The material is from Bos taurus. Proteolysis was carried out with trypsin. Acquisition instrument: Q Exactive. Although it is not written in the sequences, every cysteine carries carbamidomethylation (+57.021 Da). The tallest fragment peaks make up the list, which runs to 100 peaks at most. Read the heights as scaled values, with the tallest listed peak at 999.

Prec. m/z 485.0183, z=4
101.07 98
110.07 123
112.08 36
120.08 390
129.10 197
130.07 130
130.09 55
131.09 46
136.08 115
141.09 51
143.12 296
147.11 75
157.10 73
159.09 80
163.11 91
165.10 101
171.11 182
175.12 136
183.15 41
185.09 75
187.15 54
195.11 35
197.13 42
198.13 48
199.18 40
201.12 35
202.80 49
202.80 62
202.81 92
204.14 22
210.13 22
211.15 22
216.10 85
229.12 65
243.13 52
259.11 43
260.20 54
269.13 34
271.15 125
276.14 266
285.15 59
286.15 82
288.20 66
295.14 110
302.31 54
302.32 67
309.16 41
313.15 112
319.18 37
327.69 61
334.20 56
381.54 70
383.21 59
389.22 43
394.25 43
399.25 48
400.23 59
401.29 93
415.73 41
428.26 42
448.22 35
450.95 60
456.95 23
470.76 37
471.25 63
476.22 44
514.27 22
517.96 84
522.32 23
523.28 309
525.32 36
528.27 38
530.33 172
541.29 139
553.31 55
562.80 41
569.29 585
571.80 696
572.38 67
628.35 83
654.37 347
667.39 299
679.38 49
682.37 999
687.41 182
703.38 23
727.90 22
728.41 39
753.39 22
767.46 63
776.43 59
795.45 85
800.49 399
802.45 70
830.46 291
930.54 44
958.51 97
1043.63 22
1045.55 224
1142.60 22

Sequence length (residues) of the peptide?
Its length is 15 residues.

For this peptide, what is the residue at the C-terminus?
Arginine, written R.

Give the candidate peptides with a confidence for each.
REPWLLPSQYHEIIR
Estimated confidence: confident, 99%

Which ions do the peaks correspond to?
immonium Q 101.07, immonium H 110.07, immonium Y 136.08, PS-CO internal 157.10, immonium W 159.09, y1 175.12, LP-CO internal 183.15, PS internal 185.09, LP internal 211.15, SQ internal 216.10, EI internal 243.13, b2-NH3 269.13, b4 2+ 285.15, b2 286.15, y2 288.20, PSQ-H2O internal 295.14, PSQ internal 313.15, y5 2+ 334.20, y9 3+ 381.54, b3 383.21, y3 401.29, y6 2+ 415.73, y7-H2O 2+ 470.76, y7-NH3 2+ 471.25, PSQY internal 476.22, y8-H2O 2+ 514.27, y8 2+ 523.28, y4 530.33, a4 541.29, y9-H2O 2+ 562.80, b4 569.29, y9 2+ 571.80, y10 2+ 628.35, a5 654.37, y5 667.39, b5 682.37, a6 767.46, b6 795.45, y6 830.46, y7 958.51, y8 1045.55, y9 1142.60

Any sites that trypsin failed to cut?
n = 1; after R1.

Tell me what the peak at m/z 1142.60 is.
The ion observed at m/z 1142.60 is y9. It represents the last 9 residues (PSQYHEIIR), charge 1+.

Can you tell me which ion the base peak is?
m/z 682.37 is identified as b5, representing the first 5 residues (REPWL), charge 1+.

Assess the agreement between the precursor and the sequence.
The mass error is +6.3 ppm, as the calculated m/z is 485.0153.